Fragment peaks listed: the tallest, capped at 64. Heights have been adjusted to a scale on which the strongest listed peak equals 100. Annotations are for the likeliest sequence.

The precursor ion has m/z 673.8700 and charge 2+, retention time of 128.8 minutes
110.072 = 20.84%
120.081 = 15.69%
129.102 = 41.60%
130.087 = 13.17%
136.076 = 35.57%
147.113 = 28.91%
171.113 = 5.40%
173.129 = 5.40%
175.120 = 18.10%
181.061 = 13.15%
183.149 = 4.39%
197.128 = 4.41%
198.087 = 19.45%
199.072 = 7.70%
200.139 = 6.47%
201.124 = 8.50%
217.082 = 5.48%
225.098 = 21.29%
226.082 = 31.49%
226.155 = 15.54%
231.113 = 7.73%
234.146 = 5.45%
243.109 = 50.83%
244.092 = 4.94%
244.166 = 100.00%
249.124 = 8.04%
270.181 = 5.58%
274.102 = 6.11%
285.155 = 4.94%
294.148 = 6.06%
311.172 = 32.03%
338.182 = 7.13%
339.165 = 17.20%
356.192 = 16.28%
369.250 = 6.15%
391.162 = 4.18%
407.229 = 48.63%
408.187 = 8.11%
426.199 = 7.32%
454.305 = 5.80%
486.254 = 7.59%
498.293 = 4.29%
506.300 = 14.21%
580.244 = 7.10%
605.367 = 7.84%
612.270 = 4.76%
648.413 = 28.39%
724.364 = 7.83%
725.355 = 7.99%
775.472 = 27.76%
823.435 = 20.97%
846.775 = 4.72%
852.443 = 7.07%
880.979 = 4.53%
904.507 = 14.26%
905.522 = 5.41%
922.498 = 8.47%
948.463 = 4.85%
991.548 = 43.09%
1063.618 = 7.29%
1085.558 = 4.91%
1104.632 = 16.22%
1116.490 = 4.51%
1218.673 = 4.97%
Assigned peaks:
y1 +K 147.113
y2 +P 244.166
y3 +Y 407.229
y4 +V 506.300
y5 +V 605.367
y7 +GL 775.472
y8 +E 904.507
y9 +S 991.548
y10 +I 1104.632
y11 +N 1218.673
b2 +QN 243.109
b3 +I 356.192
y1-H2O 129.102
y1-NH3 130.087
y2-H2O 226.155
b2-H2O 225.098
b2-NH3 226.082
b3-H2O 338.182
b3-NH3 339.165
b4-NH3 426.199
b7-H2O 724.364
b7-NH3 725.355
b8-H2O 823.435
b9-H2O 922.498
b10-H2O 1085.558
GL internal 171.113
IS-CO internal 173.129
SE-H2O internal 199.072
IS internal 201.124
SE internal 217.082
GLV internal 270.181
SEG internal 274.102
GLVV internal 369.250
imm(Y) 136.076
Putative IDs:
  QNISEGLVVYPK, probability 0.99
Chemical formula: C61H99N15O19
Mass error: +1.0 ppm
Explained intensity: 70%
Backbone bonds with an ion: 10 of 11
Protein: Adenylosuccinate lyase (ADSL, P30566)
Position in protein: 356-367
Protein's organism: Homo sapiens
Neutral mass: 1345.725 Da
Order not shown by the fragments: G6-L7

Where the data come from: Sample organism: Homo sapiens. Experimental condition: strain: HEK293T; material: cells; method: Q Exactive, data-dependent MS/MS. Ions fragmented via HCD.